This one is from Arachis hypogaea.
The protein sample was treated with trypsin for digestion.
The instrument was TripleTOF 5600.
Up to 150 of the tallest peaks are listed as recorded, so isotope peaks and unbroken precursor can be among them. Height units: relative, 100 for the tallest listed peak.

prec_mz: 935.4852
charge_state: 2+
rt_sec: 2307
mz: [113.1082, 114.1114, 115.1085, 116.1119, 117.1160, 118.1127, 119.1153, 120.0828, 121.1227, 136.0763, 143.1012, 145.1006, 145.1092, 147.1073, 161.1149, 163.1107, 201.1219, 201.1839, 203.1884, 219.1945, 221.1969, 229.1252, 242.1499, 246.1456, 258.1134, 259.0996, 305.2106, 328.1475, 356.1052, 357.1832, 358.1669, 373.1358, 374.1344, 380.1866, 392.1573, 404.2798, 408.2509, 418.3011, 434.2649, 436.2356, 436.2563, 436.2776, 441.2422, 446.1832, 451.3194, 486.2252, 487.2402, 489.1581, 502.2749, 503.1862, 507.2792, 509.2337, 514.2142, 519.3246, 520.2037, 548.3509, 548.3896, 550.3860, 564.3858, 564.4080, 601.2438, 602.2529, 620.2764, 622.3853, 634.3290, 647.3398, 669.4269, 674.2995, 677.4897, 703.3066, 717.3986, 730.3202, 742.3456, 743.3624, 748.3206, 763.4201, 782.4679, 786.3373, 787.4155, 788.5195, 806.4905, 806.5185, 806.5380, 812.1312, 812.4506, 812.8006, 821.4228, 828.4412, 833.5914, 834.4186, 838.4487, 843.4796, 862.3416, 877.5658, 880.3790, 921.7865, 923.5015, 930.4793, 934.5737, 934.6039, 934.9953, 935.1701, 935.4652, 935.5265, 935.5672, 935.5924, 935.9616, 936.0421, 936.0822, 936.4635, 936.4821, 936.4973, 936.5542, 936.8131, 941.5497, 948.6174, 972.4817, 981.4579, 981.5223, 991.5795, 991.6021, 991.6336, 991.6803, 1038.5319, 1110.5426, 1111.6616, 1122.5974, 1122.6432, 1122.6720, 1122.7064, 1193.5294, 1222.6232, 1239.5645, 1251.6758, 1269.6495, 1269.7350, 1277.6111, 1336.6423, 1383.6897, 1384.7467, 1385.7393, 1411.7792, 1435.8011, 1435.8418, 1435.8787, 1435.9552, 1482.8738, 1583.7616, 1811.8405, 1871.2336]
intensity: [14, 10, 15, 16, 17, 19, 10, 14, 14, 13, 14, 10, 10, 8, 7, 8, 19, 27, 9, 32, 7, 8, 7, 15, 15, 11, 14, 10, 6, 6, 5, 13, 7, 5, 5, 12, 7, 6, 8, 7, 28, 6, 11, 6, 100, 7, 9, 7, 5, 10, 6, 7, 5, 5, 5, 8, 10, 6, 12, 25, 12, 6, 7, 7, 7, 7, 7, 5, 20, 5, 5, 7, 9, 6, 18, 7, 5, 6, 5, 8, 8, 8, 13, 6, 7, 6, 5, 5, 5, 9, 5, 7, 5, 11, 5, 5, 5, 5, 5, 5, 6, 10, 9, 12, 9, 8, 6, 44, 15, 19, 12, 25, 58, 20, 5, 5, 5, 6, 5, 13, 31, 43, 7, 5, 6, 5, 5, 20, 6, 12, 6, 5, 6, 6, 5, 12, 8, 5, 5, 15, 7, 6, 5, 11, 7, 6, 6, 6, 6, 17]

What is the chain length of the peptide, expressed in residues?
14 amino acid residues.

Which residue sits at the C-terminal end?
K (lysine).

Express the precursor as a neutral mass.
Computed: 1868.956 Da. Method: (m/z − 1.00728) × 2.

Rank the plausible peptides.
DLQEDFMGGAEIIK(itraq8) (confidence 0.99)

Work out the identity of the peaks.
451.32 -> y(1) | 991.60 -> y(7) | 564.41 -> y(2) | 677.49 -> y(3) | 1122.64 -> y(8) | 118.11 -> reporter ion | 201.12 -> a(2) | 748.32 -> b(6) | 117.12 -> reporter ion | 116.11 -> reporter ion | 1384.75 -> y(10) | 115.11 -> reporter ion | 121.12 -> reporter ion | 113.11 -> reporter ion | 373.14 -> internal-QED | 806.54 -> y(4) | 1269.74 -> y(9) | 601.24 -> b(5) | 877.57 -> y(5) | 119.12 -> reporter ion | 114.11 -> reporter ion | 788.52 -> y(4)-H2O | 730.32 -> b(6)-H2O | 486.23 -> b(4) | 1385.74 -> y(10) M+1 | 357.18 -> b(3) | 602.25 -> b(5) M+1 | 821.42 -> y(12)++ | 520.20 -> internal-QEDF | 862.34 -> b(7)-NH3

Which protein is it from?
Tr-type G domain-containing protein (Ahy_B08g091358, A0A444Y212), residues 673 to 686; the same sequence is also encoded elsewhere (other genes: 6).

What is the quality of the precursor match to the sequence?
That is an error of +3.3 ppm, since the calculated m/z is 935.4821.